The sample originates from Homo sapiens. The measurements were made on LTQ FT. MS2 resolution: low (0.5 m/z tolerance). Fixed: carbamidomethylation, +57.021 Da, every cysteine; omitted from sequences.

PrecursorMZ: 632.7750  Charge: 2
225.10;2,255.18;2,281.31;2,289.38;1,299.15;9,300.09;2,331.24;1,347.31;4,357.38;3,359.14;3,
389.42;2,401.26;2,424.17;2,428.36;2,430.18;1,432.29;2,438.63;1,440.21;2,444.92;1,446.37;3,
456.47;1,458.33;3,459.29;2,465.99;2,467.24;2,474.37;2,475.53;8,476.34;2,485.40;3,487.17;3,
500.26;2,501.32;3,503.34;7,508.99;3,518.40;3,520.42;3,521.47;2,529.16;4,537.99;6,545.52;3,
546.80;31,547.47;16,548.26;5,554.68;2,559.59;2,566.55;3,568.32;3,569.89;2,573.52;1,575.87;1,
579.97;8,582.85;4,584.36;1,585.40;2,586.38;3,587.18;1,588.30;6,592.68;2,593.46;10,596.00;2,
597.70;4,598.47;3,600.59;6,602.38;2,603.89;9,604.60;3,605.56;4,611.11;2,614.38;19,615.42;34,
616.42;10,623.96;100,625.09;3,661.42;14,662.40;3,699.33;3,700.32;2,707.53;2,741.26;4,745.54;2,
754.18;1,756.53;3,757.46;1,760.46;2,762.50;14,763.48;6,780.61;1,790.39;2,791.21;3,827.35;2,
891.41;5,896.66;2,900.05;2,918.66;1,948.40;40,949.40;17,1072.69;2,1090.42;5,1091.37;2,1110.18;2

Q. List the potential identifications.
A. {"GDK(ox)GETGEQGDR": "99%"}

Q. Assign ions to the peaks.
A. 347.31 -> y3; 762.50 -> y7; 891.41 -> y8; 948.40 -> y9; 546.80 -> y10^2; 503.34 -> b5; 790.39 -> b8; 1090.42 -> b11; 458.33 -> y4-17; 299.15 -> b3-18; 357.38 -> b4-17; 485.40 -> b5-18; 661.42 -> y6 or b7; 623.96 -> precursor-18^2; 763.48 -> y7+i; 949.40 -> y9+i; 1091.37 -> b11+i